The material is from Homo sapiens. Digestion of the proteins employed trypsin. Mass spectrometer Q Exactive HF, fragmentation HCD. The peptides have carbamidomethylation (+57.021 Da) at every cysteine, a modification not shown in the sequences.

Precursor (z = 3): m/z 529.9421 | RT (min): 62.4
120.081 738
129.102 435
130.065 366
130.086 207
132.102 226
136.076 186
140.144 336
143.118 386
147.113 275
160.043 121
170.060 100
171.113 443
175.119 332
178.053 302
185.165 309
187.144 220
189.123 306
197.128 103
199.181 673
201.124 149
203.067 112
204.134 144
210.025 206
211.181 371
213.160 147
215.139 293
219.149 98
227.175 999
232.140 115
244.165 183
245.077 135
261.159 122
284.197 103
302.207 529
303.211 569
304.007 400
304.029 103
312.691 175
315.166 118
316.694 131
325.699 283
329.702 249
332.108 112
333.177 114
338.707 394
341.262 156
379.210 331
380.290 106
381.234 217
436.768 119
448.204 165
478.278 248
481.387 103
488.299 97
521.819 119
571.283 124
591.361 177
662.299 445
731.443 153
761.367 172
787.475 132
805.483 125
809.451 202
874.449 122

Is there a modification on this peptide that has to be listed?
No, none.

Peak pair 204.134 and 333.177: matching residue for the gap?
A residue mass of 129.043, that of glutamate (E), matches the observed gap of 129.043.

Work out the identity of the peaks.
129.102 = y1-H2O+, 130.086 = y1-NH3+, 143.118 = a2+, 147.113 = y1+, 171.113 = b2+, 204.134 = y2+, 315.166 = y3-H2O+, 333.177 = y3+, 448.204 = y4+, 662.299 = y6+, 761.367 = y7+, 874.449 = y8+

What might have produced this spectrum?
- GLSDELVLVDVDEGK: confident

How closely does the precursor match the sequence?
The m/z should be 529.9419 in theory, so the error is +0.3 ppm.

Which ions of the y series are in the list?
y1, y2, y3, y4, y6, y7 and y8.

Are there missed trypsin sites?
It has none.

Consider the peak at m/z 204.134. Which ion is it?
The peak at m/z 204.134 belongs to y2+, i.e. the last 2 residues (GK), charge 1+.